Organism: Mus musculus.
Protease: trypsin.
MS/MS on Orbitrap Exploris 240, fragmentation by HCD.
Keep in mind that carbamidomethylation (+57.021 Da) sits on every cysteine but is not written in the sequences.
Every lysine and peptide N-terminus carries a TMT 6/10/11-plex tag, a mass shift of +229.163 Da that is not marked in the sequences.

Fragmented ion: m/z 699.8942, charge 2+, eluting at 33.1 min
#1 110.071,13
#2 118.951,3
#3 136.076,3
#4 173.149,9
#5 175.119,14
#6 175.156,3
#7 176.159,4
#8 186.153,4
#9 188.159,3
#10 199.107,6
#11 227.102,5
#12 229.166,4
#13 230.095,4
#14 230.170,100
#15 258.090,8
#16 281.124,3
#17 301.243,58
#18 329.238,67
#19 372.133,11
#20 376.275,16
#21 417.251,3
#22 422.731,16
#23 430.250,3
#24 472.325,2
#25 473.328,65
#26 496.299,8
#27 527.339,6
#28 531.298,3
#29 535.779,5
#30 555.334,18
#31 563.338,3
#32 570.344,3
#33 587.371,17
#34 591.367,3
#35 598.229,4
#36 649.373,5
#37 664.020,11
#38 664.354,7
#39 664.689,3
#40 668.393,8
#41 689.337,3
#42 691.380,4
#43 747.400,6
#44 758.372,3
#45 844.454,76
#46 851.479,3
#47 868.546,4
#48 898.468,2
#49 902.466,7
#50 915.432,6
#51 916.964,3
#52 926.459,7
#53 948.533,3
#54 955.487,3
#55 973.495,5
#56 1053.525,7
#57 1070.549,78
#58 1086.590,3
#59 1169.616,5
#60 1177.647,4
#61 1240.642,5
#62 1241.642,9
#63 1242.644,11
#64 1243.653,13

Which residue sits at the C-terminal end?
Residue: lysine (K).

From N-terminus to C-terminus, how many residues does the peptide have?
Peptide length = 8 residues.

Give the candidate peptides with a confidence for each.
#1 VPEPCNPK, probability 99%

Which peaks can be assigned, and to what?
internal PE-28 199.107, internal PE 227.102, internal PC-28 230.095, cleaved tag 230.170, internal PC 258.090, a1 301.243, b1 329.238, internal PCN 372.133, y1 376.275, y5^2+ 422.731, y2 473.328, a3 527.339, y7^2+ 535.779, b3 555.334, y3-17 570.344, y3 587.371, internal PEPCN 598.229, parent-17^2+ 691.380, y4 747.400, y5 844.454, a6 898.468, b6 926.459, y6-18 955.487, y6 973.495, y7-17 1053.525, y7 1070.549

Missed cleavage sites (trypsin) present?
None present.